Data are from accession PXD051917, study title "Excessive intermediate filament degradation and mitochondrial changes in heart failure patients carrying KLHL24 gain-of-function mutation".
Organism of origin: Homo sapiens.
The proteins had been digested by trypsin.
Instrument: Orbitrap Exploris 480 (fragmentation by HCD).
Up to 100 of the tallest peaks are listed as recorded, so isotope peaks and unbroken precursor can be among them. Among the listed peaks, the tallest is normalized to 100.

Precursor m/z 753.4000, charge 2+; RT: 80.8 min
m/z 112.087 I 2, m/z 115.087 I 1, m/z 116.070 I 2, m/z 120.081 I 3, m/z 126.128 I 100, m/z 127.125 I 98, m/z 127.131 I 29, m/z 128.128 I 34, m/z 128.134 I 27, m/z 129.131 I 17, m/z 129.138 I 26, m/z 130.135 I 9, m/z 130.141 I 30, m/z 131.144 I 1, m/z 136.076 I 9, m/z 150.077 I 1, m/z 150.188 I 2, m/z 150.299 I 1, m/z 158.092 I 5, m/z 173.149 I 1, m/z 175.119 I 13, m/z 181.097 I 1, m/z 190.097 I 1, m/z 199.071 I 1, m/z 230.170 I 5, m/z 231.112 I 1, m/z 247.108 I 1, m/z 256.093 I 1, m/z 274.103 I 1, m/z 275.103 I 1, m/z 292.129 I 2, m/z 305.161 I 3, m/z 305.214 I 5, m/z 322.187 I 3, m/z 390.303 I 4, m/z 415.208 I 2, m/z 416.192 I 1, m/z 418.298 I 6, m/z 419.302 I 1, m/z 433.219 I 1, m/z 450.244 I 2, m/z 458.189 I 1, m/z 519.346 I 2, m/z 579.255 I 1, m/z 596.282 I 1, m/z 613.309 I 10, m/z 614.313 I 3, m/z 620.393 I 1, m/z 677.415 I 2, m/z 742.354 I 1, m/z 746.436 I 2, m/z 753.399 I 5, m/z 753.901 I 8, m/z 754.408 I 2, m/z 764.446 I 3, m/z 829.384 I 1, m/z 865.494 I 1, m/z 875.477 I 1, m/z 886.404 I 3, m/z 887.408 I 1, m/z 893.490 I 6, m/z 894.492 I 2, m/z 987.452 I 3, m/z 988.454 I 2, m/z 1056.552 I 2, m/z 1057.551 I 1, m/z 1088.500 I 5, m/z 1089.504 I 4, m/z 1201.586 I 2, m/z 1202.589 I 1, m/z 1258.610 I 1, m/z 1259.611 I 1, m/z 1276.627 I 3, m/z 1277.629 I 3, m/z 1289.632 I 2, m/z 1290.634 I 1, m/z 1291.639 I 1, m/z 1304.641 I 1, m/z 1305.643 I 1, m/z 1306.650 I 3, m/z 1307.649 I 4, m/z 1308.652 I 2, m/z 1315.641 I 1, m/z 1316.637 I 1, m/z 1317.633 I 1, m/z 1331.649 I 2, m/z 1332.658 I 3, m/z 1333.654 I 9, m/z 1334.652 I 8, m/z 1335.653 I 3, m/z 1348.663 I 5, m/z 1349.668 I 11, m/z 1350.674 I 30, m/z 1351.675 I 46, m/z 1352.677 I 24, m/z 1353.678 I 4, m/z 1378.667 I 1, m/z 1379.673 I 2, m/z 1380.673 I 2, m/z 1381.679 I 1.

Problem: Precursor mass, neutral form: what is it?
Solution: Mass (neutral) 1504.785 Da, computed as (m/z − 1.00728) × 2.

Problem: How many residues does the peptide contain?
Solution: 10 residues long.

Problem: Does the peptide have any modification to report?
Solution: Yes, it carries a TMTpro tag on the N-terminus.

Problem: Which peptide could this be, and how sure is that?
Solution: [TMTpro]-LTTGSEYQFR
Assignment confidence: confident, 99%
Alternatives: none close

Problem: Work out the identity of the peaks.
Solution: Imm-R-NH3 (112.087), Imm-F (120.081), tag reporter (126.128), tag reporter (127.125), tag reporter (127.131), tag reporter (128.128), tag reporter (128.134), tag reporter (129.131), tag reporter (129.138), tag reporter (130.135), tag reporter (130.141), tag reporter (131.144), Imm-Y (136.076), y1-NH3 (158.092), y1 (175.119), internal-GSE-H2O (256.093), internal-GSE (274.103), y2-NH3 (305.161), whole tag (305.214), y2 (322.187), a1 (390.303), b1 (418.298), b1 13C (419.302), y3-NH3 (433.219), y3 (450.244), b2 (519.346), y4-NH3 (596.282), y4 (613.309), y4 13C (614.313), b3 (620.393), b4 (677.415), y5 (742.354), b5-H2O (746.436), p²⁺ (753.399), p²⁺ 13C (753.901), p²⁺ 13C2 (754.408), b5 (764.446), y6 (829.384), a6 (865.494), b6-H2O (875.477), y7 (886.404), y7 13C (887.408), b6 (893.490), b6 13C (894.492), y8 (987.452), y8 13C (988.454), b7 (1056.552), b7 13C (1057.551), y9 (1088.500), y9 13C (1089.504)

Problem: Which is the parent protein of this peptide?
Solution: Titin (TTN, Q8WZ42), residues 26478 to 26487.

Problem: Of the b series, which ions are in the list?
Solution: b1, b2, b3, b4, b5, b6 and b7.